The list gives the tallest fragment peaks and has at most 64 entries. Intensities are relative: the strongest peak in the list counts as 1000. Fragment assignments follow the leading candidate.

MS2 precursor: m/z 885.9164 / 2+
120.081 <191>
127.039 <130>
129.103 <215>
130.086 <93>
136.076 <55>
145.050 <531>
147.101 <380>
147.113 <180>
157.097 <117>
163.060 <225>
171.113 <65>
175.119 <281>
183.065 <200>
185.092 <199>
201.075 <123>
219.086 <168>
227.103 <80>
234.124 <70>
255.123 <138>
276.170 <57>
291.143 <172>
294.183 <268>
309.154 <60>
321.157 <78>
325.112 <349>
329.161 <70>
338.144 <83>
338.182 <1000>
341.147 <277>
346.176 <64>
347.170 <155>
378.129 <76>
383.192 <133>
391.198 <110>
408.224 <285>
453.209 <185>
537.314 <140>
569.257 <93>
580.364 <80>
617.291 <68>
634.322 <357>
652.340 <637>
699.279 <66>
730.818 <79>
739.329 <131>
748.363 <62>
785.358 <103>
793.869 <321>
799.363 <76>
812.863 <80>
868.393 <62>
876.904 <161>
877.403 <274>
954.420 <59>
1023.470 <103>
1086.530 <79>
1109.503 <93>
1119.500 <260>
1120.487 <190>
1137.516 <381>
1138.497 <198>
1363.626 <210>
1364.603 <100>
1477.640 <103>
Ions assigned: y1 +K 147.11 | y2 +F 294.18 | y3 +N 408.22 | y5 +PE 634.32 | y6 +N 748.36 | y9 +PC(+57.02)N 1119.50 | y13++ 793.87 | b2 +PS 185.09 | b5 +PVR 537.31 | b6 +D 652.34 | b9 +PC(+57.02)N 1023.47 | b10 +N 1137.52 | b10++ 569.26 | b12 +PE 1363.63 | b13 +N 1477.64 | b13++ 739.33 | b14++ +F 812.86 | y1-H2O 129.10 | y1-NH3 130.09 | y2-H2O 276.17 | y3-NH3 391.20 | y5-NH3 617.29 | y13-NH3++ 785.36 | b10-NH3 1120.49 | b13-NH3++ 730.82 | a2 157.10 | parent-H2O++ 876.90 | parent-NH3++ 877.40 | int(PE) 227.10 | int(NPE) 341.15 | imm(F) 120.08
Leading candidate: PSPVRDPC(+57.02)NNPENFK (high)
Modifications: carbamidomethylation on C8 | Elemental formula: C75H115N23O25S | Precursor mass error: +1.5 ppm | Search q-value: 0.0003 | Organism: Chlamydomonas reinhardtii | Order not shown by the fragments: P1-S2, P3-R5, P7-N9, P11-E12

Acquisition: Biological source: Chlamydomonas reinhardtii. Sample conditions: strain: 21gr (CC-1690, mt+); genotype: wild type; material: cilia. Enzyme: trypsin. The spectra come from Q Exactive HF, and fragmentation was by HCD.